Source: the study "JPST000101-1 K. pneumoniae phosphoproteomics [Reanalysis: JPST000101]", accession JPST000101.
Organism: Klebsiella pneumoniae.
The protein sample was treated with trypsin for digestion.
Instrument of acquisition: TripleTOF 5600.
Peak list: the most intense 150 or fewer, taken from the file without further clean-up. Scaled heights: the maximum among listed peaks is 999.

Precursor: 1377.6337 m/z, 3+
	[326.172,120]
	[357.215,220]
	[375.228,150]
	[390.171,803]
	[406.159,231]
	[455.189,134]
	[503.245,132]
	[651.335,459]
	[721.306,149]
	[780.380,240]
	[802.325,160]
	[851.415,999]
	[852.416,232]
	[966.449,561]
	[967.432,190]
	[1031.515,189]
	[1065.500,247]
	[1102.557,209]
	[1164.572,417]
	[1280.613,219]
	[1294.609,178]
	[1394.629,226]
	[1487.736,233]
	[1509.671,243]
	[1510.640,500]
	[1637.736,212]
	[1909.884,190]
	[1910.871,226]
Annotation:
326.17: y5++
357.22: y3-H2O
375.23: y3
390.17: b3
406.16: int EFE
503.25: b4
651.34: y5
780.38: y6
851.42: y7
852.42: y7 M+1
966.45: y8
967.43: b18-H2O++
1065.50: y9
1102.56: b10-CH4SO
1164.57: y10
1294.61: b11
1394.63: y12
1509.67: y13
1637.74: y14
1909.88: y17
Ranked matches: {"LM(+15.99)EIAQQQHAQQQAGSADAQASNAKDDDVVDAEFEEVK": "90%"}
Calculated mass: 4129.8771 Da
Precursor error: +0.5 ppm
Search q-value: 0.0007
Measured neutral mass: 4129.879 Da
Residues the ladder does not order: L1-E3, A5-Q11, Q12-A21, S22-A24, F34-E35, E36-K38